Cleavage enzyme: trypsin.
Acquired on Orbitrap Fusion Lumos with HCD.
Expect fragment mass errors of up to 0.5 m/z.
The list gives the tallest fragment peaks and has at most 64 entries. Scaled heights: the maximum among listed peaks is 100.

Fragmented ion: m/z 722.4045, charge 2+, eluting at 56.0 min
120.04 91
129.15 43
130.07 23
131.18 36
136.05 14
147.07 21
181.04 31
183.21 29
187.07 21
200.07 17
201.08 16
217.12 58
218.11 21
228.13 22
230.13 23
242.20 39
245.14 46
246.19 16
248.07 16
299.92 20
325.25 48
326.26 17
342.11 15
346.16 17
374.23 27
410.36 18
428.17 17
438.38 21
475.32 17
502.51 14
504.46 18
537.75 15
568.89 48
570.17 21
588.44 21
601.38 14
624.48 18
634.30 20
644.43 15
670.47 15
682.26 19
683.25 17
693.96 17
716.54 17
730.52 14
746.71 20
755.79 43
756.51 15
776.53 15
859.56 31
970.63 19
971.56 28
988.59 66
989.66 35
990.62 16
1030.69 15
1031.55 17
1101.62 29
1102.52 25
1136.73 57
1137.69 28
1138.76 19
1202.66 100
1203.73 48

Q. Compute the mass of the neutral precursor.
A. The m/z less the proton mass (1.00728), all multiplied by 2, is 1442.794 Da.

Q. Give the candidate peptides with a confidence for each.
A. IQTIEEEVITLR - 0.99

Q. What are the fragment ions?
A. 502.51 -> y4, 601.38 -> y5 +V, 730.52 -> y6 +E, 859.56 -> y7 +E, 988.59 -> y8 +E, 1101.62 -> y9 +I, 1202.66 -> y10 +T, 242.20 -> b2 +IQ, 971.56 -> y8-NH3, 325.25 -> b3-H2O, 438.38 -> b4-H2O, 989.66 -> y8 isotope, 1102.52 -> y9 isotope, 1203.73 -> y10 isotope